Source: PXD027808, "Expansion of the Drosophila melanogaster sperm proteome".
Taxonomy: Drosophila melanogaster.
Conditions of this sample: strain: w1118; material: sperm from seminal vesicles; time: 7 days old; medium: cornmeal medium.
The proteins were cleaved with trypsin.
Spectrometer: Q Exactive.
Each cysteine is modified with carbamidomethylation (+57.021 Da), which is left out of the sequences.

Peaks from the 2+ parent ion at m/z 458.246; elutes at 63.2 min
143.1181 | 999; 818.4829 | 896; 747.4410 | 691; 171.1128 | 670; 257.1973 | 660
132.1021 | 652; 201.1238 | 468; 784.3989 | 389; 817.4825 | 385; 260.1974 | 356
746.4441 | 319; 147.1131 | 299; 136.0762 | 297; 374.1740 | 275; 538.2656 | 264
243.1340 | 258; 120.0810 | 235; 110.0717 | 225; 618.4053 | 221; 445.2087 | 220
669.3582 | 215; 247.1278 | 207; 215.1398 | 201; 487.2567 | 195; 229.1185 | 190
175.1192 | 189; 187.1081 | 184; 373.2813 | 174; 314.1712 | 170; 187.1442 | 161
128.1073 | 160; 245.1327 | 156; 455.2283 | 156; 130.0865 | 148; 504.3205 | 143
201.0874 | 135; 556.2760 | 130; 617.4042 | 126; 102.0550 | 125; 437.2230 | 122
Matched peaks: 132.10 y1; 136.08 imm(Y); 229.12 y2-H2O; 247.13 y2; 437.22 b3-H2O; 455.23 b3; 538.27 b4-H2O; 556.28 b4; 669.36 b5; 784.40 b6
Assignment: KYYTLDI (confidence 0.95)
Modified residues: none; Share of listed intensity explained: 22%; Bonds covered: 4 of 6; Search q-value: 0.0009; Source protein: GH17657p (Dmel\CG7848, Q7K3R0); Protein positions: 627-633; Measured neutral mass: 914.477 Da; Stretches of unproven order: K1-Y3
Looks chimeric with: VAELMILK, 2+, precursor 458.78. Ions: 147.11 y1; 171.11 b2; 260.20 y2; 373.28 y3; 504.32 y4; 617.40 y5; 746.44 y6; 817.48 y7